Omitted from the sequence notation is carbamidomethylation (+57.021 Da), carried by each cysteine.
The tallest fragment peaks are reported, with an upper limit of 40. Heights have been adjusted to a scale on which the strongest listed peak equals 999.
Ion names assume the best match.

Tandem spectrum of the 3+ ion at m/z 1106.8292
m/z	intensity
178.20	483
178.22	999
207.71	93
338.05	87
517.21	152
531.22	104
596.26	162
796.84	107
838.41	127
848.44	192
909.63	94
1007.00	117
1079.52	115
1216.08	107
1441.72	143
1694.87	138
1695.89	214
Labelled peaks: y5 (596.26); y6 +K(gg) (838.41); y11 (1441.72); y14 +PGV (1694.87); b5 (517.21)
Plausible peptides:
1. (ac)-MTGNAGEWCLMESDPGVFTELIK(gg)GFGCR [60%]

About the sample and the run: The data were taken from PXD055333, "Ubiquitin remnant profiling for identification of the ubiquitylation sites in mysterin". Derived from Homo sapiens. Experimental condition: strain: HEK293T; material: cells; genotype: mysterin RING finger mutant (H4014N) overexpression; extract: K-ε-GG ubiquitin remnant peptide enrichment. The protease used was trypsin. Acquired on Orbitrap Fusion Lumos with HCD.